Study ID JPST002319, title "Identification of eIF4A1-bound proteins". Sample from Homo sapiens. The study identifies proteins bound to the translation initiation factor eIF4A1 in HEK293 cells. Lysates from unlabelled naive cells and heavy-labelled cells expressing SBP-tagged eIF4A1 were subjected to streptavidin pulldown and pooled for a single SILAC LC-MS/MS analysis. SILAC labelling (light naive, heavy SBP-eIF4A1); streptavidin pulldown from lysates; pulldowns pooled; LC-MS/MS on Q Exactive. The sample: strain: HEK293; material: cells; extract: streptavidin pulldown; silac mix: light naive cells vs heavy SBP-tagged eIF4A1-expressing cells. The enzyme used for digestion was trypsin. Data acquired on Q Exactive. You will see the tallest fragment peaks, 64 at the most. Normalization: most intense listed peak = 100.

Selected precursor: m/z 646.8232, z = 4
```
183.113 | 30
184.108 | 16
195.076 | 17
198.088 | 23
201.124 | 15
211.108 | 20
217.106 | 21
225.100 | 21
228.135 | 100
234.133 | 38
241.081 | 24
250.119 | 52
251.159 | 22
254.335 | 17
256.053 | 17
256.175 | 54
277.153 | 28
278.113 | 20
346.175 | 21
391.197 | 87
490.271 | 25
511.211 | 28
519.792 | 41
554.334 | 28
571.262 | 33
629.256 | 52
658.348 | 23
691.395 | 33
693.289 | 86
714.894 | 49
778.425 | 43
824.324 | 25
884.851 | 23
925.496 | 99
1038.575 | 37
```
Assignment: EENK(+8.01)SDMNTVLNYIFSHAQVTK(+8.01) [0.90]
Modified residues: a heavy SILAC label on K4 and a heavy SILAC label on K22; Molecular formula: C99[13C]12H174N26[15N]4O38S; Error: +1.0 ppm; Cleavages seen: 8 of 21; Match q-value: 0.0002; Protein match: Acetyl-CoA carboxylase 1 (ACACA, Q13085); Location: 1015-1036; Residues the ladder does not order: E1-V10, N12-Y13, A18-V20, T21-K22
Peaks accounted for: 183.11 int TV-H2O; 201.12 int TV; 228.14 int LN; 241.08 b2-H2O; 250.12 int NY-CO; 251.16 int NK(+8.01); 256.18 y2; 277.15 int YI; 278.11 int NY; 391.20 int LNY; 519.79 y9++; 554.33 y5; 658.35 y11++; 691.40 y6; 693.29 b6-H2O; 714.89 y12++; 778.43 y7; 824.32 b7-H2O; 925.50 y8; 1038.58 y9